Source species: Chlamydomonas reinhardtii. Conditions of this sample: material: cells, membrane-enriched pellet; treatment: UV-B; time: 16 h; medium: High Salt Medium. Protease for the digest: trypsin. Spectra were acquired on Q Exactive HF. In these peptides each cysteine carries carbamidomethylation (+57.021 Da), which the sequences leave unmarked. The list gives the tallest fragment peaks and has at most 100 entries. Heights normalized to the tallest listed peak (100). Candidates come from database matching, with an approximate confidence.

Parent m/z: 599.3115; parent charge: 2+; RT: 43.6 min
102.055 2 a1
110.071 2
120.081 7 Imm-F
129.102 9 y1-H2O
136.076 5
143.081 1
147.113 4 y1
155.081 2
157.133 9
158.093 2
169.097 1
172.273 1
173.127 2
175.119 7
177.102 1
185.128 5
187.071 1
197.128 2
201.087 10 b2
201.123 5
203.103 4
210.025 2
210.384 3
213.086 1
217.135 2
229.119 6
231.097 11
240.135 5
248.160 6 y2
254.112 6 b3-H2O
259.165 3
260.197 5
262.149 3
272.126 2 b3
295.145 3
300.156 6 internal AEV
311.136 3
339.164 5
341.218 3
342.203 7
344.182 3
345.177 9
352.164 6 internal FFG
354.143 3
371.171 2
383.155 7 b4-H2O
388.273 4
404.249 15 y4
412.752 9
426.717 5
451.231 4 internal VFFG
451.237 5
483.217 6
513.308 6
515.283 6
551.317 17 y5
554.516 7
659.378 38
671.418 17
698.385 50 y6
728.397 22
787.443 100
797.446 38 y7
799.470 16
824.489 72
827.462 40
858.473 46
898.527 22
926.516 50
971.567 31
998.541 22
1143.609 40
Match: EAAEVFFGVTK
Estimated probability: 99%
Protein: Coatomer subunit gamma (CHLRE_06g310750v5, A0A2K3DRN1) | Protein positions: 77-87 | Protein's organism: Chlamydomonas reinhardtii | Measured neutral mass: 1196.608 Da | Order not shown by the fragments: E1-A2, G8-V9